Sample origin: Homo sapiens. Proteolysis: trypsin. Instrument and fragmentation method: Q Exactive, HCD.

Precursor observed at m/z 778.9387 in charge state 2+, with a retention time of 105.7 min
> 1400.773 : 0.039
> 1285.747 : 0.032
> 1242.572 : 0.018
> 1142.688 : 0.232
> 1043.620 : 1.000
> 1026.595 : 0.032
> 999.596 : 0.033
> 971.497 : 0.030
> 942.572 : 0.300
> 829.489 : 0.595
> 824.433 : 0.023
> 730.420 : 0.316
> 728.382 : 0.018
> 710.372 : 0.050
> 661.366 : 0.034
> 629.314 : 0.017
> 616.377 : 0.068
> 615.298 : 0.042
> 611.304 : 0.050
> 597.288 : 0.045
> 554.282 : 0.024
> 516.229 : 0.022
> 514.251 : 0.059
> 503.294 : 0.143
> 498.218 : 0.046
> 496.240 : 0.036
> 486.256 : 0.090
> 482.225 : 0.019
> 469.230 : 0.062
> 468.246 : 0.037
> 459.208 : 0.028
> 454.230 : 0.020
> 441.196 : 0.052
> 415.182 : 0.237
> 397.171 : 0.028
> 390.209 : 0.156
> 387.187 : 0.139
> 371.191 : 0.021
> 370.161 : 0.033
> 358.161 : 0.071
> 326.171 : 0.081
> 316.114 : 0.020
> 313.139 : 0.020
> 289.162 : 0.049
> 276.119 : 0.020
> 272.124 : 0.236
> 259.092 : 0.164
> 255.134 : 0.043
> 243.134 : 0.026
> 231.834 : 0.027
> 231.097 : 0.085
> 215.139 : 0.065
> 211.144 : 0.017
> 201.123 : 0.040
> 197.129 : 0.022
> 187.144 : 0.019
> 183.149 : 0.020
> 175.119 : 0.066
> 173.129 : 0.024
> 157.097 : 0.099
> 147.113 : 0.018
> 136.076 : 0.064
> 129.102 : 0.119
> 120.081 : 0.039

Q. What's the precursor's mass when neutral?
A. Neutral mass = 2 × (m/z − 1.00728) = 1555.863 Da.

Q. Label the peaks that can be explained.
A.
129.10  a2
157.10  b2
173.13  internal VT-CO
175.12  y1
187.14  internal TI-CO
197.13  internal TI-H2O
201.12  internal VT
215.14  internal TI
231.10  internal DE[+14.0157]-CO
243.13  internal E[+14.0157]V
259.09  internal DE[+14.0157]
272.12  b3
289.16  y2
358.16  internal VDE[+14.0157]
387.19  a4
390.21  y3
397.17  b4-H2O
415.18  b4
459.21  internal DE[+14.0157]VT
486.26  a5
496.24  b5-H2O
503.29  y4
514.25  b5
597.29  b6-H2O
615.30  b6
616.38  y5
710.37  b7-H2O
728.38  b7
730.42  y6
829.49  y7
942.57  y8
1026.60  y9-NH3
1043.62  y9
1142.69  y10
1285.75  y11
1400.77  y12

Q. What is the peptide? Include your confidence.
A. GVDE[+14.0157]VTIVNILTNR
Assignment confidence: 0.90
Other contenders: none close

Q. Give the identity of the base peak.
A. m/z 1043.620 represents y9, namely the last 9 residues (TIVNILTNR), charge 1+.